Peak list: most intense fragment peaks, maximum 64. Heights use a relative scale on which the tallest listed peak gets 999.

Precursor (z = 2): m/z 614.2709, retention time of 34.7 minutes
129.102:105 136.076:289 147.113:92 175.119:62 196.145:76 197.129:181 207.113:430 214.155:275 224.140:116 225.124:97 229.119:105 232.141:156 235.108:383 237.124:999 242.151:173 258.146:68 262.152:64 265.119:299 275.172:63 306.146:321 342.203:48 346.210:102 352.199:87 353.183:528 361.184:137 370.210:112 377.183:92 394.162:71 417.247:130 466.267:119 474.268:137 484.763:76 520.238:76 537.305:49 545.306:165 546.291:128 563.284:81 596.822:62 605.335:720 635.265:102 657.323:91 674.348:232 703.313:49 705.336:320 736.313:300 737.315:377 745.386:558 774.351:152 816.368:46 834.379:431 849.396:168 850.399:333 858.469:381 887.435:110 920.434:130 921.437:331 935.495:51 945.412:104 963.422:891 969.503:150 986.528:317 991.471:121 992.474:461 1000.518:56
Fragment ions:
| m/z | ion |
|---|---|
| 175.12 | y1 |
| 232.14 | y2 |
| 361.18 | y3 |
| 474.27 | y4 |
| 545.31 | y5 |
| 705.34 | y6 |
| 834.38 | y7 |
| 963.42 | y8 |
| 265.12 | b2 |
| 394.16 | b3 |
| 816.37 | y7-18 |
| 945.41 | y8-18 |
| 237.12 | a2 |
| 136.08 | immonium Y |
Plausible peptides:
1) TYEEC(+57.02)ALEGR: secure
Modified residues: carbamidomethylation on C5
Formula: C50H78N14O20S
Calculated mass: 1226.5238 Da
Explained intensity: 30%
Bond coverage: 8 of 9
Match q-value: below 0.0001
From protein: Cation-independent mannose-6-phosphate receptor (Igf2r, A0A8C2MX50)
Organism: Cricetulus griseus
Precursor neutral mass: 1226.527 Da
Residues the ladder does not order: T1-Y2
Another precursor seems to contribute: QLQLAQEAAQK (2+, m/z 614.34): y1 147.11, b2 242.15, y2 275.17, y3 346.21, b3 370.21, y4 417.25, y5 546.29, y6 674.35, y7 745.39, y8 858.47, y9 986.53

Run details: Taxonomy: Cricetulus griseus. Sample details: strain: CHO-K1GS (non-antibody producing); material: cell pellet; medium: CD FortiCHO with 4 mM L-glutamine; treatment: cycloheximide before harvest; dose: 100 µg/ml for 5 min; time: 96 h (exponential phase). Protease: trypsin. These are HCD spectra acquired on Orbitrap Eclipse.